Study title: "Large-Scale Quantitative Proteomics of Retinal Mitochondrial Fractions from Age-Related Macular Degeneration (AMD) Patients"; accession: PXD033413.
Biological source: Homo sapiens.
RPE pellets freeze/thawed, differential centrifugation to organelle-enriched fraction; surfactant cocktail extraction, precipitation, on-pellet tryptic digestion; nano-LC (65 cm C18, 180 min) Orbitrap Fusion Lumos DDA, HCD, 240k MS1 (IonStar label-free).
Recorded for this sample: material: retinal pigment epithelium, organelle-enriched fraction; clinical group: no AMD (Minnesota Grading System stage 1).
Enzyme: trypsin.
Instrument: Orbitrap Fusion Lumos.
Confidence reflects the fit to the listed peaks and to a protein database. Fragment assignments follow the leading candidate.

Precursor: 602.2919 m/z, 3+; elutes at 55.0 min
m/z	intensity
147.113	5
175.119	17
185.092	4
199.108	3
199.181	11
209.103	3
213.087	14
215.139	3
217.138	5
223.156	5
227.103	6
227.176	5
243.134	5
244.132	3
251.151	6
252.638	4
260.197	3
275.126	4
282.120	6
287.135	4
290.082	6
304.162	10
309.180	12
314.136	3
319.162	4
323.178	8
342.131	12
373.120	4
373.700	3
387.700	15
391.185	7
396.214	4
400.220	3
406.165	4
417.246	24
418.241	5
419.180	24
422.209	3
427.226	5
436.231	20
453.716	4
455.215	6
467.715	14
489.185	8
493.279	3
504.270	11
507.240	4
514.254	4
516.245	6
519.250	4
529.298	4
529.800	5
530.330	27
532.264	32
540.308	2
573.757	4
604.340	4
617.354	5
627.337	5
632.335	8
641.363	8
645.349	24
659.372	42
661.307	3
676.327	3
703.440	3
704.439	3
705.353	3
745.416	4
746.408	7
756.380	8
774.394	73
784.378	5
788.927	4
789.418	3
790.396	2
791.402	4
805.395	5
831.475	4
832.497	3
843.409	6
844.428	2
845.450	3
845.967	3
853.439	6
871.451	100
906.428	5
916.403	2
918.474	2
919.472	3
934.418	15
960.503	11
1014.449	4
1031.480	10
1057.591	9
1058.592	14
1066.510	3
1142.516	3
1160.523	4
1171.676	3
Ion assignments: 175.12 -> y1; 304.16 -> y2; 417.25 -> y3; 530.33 -> y4; 659.37 -> y5; 871.45 -> y7; 436.23 -> y7++; 1160.52 -> y9; 282.12 -> b3; 419.18 -> b4; 532.26 -> b5; 645.35 -> b6; 323.18 -> b6++; 774.39 -> b7; 387.70 -> b7++; 934.42 -> b8; 467.72 -> b8++; 1031.48 -> b9; 516.25 -> b9++; 573.76 -> b10++; 287.14 -> y2-NH3; 400.22 -> y3-NH3; 641.36 -> y5-H2O; 853.44 -> y7-H2O; 427.23 -> y7-H2O++; 1014.45 -> y8-NH3; 1142.52 -> y9-H2O; 514.25 -> b5-H2O; 627.34 -> b6-H2O; 756.38 -> b7-H2O; 916.40 -> b8-H2O; 507.24 -> b9-H2O++; 391.19 -> a4; 504.27 -> a5; 617.35 -> a6; 906.43 -> a8; 185.09 -> internal PD-CO; 199.18 -> internal LL-CO; 213.09 -> internal PD; 215.14 -> internal LE-CO; 223.16 -> internal HL-CO; 227.18 -> internal LL; 243.13 -> internal LE; 251.15 -> internal HL; 275.13 -> internal HH; 290.08 -> internal EC(cam); 342.13 -> internal PDE; 373.12 -> internal C(cam)PD; 455.22 -> internal PDEL; 493.28 -> internal HLLE
Rank 1: SGHHLLEC(cam)PDELIER (99%)
Precursor error: -1.9 ppm
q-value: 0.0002
Protein match: Retinol dehydrogenase 10 (RDH10, Q8IZV5)
Position in protein: 150-164
Taxon: Homo sapiens
Specificity: one end was not made by the enzyme